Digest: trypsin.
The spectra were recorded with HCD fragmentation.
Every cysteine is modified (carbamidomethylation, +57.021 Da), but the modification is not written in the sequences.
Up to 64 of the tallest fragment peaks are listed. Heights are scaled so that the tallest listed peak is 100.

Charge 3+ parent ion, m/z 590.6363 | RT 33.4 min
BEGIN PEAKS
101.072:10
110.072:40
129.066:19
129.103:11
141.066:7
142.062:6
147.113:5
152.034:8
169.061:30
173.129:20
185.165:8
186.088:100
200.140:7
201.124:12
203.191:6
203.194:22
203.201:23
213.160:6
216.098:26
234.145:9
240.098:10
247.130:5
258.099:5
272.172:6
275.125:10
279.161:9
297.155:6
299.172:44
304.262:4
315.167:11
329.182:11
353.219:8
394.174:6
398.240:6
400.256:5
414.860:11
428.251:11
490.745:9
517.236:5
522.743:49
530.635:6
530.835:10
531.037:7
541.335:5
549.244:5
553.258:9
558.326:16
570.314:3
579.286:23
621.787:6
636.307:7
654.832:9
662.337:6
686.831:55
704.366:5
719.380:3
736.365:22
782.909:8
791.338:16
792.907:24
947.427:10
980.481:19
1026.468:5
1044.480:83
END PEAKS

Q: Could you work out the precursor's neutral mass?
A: Evaluating 3 × (m/z − 1.00728) gives 1768.887 Da.

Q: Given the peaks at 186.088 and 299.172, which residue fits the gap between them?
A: Gap 113.084: leucine or isoleucine (L/I), residue mass 113.084.

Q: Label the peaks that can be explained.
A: 147.113: y1 +K, 234.145: y2 +S, 791.338: y7, 947.427: y9 +GV, 1044.480: y10 +P, 522.743: y10^2, 579.286: y11^2 +L, 636.307: y12^2 +N, 686.831: y13^2 +T, 736.365: y14^2 +V, 792.907: y15^2 +L, 186.088: b2 +GQ, 299.172: b3 +L, 398.240: b4 +V, 129.103: y1-H2O, 980.481: y10-CH4SO, 1026.468: y10-H2O, 490.745: y10-CH4SO^2, 654.832: y13-CH4SO^2, 704.366: y14-CH4SO^2, 169.061: b2-NH3, 173.129: VT-CO internal, 185.165: LV-CO internal, 201.124: VT internal, 213.160: LV internal, 216.098: TN internal, 297.155: VTN-H2O internal, 315.167: VTN internal, 329.182: TNL internal, 428.251: LVTN internal, 101.072: immonium Q, 110.072: immonium H

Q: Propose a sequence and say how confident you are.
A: GQLVTNLPGVGHSM[Oxidation]ESK
Estimated probability: 99%

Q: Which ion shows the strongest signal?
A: m/z 186.088, ion b2, the first 2 residues (GQ), charge 1+.

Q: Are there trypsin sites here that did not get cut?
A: None.